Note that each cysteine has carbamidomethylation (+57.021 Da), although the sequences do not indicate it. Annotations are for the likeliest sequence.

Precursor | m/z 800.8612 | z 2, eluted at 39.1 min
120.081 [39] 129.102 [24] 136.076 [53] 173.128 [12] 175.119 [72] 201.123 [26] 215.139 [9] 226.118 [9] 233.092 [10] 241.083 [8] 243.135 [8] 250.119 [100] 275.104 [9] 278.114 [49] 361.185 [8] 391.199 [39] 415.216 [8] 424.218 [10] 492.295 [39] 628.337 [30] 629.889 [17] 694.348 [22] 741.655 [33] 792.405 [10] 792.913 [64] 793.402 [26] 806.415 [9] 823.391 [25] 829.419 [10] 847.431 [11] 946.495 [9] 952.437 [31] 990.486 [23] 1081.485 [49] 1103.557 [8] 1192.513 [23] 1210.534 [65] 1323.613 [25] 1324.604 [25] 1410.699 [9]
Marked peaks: 120.08 immonium F, 136.08 immonium Y, 175.12 y1, 215.14 int LE-CO, 243.14 int LE, 250.12 a2, 278.11 b2, 391.20 b3, 492.30 y4, 694.35 y6, 823.39 y7, 952.44 y8, 1081.49 y9, 1192.51 y10-H2O, 1210.53 y10, 1323.61 y11
Best hit: NYLEEEESDGFLR
Confidence: 0.99
Other candidates: -
Molecular formula: C69H101N17O27
Calculated monoisotopic mass: 1599.7053 Da
Explained intensity: 61%
Protein match: Transmembrane protein 59 (Tmem59, Q9QY73)
Organism: Mus musculus
Order not shown by the fragments: N1-Y2, S8-D9, G10-L12

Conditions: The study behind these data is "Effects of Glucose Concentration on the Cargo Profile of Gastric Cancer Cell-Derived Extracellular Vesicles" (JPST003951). The specimen is from Mus musculus. The study asks how glucose availability shapes the cargo of extracellular vesicles released by gastric cancer cells. GAN-KP mouse gastric cancer cells were cultured in normal glucose, high glucose or long-term high glucose (a model of chronic diabetes), and EVs from the conditioned media were profiled by proteomics and transcriptomics. Peptides were generated by digestion with trypsin. Spectra from Q Exactive.